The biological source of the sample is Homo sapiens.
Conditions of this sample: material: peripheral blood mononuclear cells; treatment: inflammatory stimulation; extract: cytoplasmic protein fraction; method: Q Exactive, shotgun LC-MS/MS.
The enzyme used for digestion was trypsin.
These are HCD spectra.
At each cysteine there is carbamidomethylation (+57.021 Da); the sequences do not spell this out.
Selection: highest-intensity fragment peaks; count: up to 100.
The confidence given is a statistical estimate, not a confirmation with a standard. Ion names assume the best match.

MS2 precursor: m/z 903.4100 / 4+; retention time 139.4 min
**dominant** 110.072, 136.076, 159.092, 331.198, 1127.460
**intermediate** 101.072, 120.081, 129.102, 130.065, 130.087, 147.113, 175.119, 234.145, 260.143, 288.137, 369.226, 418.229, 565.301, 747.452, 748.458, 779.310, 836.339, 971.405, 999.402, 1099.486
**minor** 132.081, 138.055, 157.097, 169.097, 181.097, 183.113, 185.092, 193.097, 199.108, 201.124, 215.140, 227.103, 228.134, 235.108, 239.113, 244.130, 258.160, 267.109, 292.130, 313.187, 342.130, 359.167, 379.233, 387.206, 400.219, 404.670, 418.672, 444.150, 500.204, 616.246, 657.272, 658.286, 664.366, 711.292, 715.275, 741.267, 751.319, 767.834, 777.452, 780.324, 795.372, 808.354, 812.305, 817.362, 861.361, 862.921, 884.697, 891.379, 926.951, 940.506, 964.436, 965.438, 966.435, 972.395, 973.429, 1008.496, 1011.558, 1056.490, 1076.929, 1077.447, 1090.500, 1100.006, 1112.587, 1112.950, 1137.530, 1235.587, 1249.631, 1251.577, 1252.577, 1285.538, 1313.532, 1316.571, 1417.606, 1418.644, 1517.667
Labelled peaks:
m/z 147.113: y1 +K
m/z 234.145: y2 +S
m/z 331.198: y3 +P
m/z 418.229: y4 +S
m/z 565.301: y5 +F
m/z 664.366: y6 +V
m/z 777.452: y7 +L
m/z 940.506: y8 +Y
m/z 1011.558: y9 +A
m/z 1112.587: y10 +T
m/z 926.951: y16++
m/z 359.167: b3 +DRS
m/z 616.246: b5 +PC
m/z 779.310: b6 +Y
m/z 836.339: b7 +G
m/z 418.672: b7++
m/z 999.402: b8 +Y
m/z 500.204: b8++
m/z 1127.460: b9 +Q
m/z 1313.532: b10 +W
m/z 657.272: b10++
m/z 1076.929: b17++
m/z 129.102: y1-H2O
m/z 130.087: y1-NH3
m/z 313.187: y3-H2O
m/z 157.097: y3-H2O++
m/z 400.219: y4-H2O
m/z 1090.500: y19-H2O++
m/z 751.319: a6
m/z 971.405: a8
m/z 1285.538: a10
m/z 185.092: SP internal
m/z 235.108: AY internal
m/z 239.113: HT internal
m/z 267.109: EH internal
m/z 292.130: YQ internal
m/z 101.072: Imm-Q
m/z 110.072: Imm-H
m/z 120.081: Imm-F
m/z 136.076: Imm-Y
m/z 159.092: Imm-W
Candidate: DRSPCYGYQWVSEEHEEAHHTAYLVFSPSK with an M+1 precursor
Confidence: 0.90
Formula: C161H225N43O51S
Calculated monoisotopic mass: 3608.6055 Da
Bonds covered: 19 of 29
Stretches of unproven order: D1-S3, P4-C5, V11-E14, H15-E17, A18-H20